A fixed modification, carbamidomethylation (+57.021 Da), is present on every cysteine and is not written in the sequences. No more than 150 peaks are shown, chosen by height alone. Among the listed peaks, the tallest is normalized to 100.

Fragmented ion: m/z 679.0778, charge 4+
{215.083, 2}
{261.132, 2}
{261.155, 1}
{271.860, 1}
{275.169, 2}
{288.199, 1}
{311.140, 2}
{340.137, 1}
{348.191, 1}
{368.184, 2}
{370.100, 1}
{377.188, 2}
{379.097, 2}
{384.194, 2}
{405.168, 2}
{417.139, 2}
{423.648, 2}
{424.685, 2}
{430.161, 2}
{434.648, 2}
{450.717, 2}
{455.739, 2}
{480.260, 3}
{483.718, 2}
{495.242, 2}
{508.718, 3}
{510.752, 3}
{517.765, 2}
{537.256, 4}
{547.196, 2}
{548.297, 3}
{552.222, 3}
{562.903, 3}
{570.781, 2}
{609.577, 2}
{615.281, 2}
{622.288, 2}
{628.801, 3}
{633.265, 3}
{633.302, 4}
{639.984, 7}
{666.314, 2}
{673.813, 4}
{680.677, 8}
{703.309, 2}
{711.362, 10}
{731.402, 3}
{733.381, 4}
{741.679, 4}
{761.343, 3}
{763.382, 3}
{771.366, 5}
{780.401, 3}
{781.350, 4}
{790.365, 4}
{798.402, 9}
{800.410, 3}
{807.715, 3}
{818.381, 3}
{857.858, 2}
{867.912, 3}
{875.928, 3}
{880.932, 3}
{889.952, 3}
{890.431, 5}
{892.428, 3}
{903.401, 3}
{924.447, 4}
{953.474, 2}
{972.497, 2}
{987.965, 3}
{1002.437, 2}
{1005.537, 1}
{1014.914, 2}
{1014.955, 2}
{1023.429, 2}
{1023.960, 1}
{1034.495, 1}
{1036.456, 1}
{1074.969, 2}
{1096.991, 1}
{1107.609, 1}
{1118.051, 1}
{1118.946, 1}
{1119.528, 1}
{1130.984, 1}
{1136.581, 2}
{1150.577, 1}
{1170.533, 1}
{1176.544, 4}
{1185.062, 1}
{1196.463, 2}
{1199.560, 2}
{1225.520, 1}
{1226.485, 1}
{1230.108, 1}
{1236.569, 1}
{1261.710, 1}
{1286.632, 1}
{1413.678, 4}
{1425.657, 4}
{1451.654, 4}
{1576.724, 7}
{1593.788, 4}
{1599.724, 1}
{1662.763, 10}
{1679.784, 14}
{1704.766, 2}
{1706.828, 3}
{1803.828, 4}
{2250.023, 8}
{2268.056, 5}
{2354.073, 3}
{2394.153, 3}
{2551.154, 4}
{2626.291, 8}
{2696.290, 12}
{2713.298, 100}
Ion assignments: y2 (275.17) | b8++ (455.74) | y9++ (517.77) | y5 (548.30) | b12++ (673.81) | y6 (711.36) | y7-H2O (780.40) | b14-NH3++ (781.35) | y7 (798.40) | b16-H2O++ (880.93) | b19-NH3++ (1074.97) | b10 (1176.54) | b15-NH3 (1662.76) | b15 (1679.78) | y15 (1704.77) | y16 (1803.83) | b20-NH3 (2250.02) | precursor (2713.30)
Proposed peptide: VIHENFGIVEGLMTTVHSYTATQK with a calcium ion in place of two protons (+37.947 Da) (unlocalised)
Confidence in the match: 0.40

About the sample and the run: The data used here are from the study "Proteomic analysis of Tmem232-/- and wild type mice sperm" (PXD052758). In terms of species, the sample is from Mus musculus. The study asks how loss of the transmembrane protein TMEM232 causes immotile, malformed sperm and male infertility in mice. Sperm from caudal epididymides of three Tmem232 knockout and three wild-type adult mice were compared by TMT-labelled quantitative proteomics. The sample: material: sperm from caudal epididymis; time: 8 weeks old; multiplexed genotypes: Tmem232 knockout and wild type. The proteins had been digested by trypsin. Instrument = timsTOF Pro. These are deconvoluted peaks, so an ion of higher charge, the precursor included, can appear at its 1+ m/z.